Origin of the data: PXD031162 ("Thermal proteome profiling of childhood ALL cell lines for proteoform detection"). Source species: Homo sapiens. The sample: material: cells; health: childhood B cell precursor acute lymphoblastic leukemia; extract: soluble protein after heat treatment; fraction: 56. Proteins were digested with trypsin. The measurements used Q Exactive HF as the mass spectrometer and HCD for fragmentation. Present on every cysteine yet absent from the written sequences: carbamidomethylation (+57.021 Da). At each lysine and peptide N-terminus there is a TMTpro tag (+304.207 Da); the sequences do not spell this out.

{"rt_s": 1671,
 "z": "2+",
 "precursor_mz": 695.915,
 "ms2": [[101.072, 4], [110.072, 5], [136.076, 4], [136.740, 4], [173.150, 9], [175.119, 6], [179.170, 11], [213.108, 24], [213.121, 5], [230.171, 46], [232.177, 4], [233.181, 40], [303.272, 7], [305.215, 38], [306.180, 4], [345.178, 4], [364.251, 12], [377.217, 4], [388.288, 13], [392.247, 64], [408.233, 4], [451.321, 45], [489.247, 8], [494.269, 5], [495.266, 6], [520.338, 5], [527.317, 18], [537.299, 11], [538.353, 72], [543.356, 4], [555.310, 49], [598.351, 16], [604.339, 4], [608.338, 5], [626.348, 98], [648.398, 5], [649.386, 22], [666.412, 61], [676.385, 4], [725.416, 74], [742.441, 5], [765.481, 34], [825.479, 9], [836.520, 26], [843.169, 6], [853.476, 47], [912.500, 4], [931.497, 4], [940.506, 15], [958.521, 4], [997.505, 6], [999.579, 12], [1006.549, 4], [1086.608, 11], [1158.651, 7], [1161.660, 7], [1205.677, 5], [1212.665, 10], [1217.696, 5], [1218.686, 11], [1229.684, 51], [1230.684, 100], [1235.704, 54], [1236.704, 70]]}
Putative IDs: {"SYAVQSK": 0.99}
Molecular formula: C50[13C]14H105N11[15N]4O18 | Monoisotopic mass: 1389.8113 Da | Intensity explained: 56% | Bond coverage: 6 of 6 | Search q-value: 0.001 | Protein: Moesin (MSN, P26038) | Position in protein: 127-133 | Observed mass: 1389.815 Da
Ions assigned:
* 101.072 = imm Q
* 136.076 = imm Y
* 305.215 = intact tag
* 364.251 = a1
* 392.247 = b1
* 451.321 = y1
* 520.338 = y2-18
* 527.317 = a2
* 537.299 = b2-18
* 538.353 = y2
* 555.310 = b2
* 598.351 = a3
* 608.338 = b3-18
* 626.348 = b3
* 648.398 = y3-18
* 649.386 = y3-17
* 666.412 = y3
* 725.416 = b4
* 765.481 = y4
* 825.479 = a5
* 836.520 = y5
* 853.476 = b5
* 940.506 = b6
* 999.579 = y6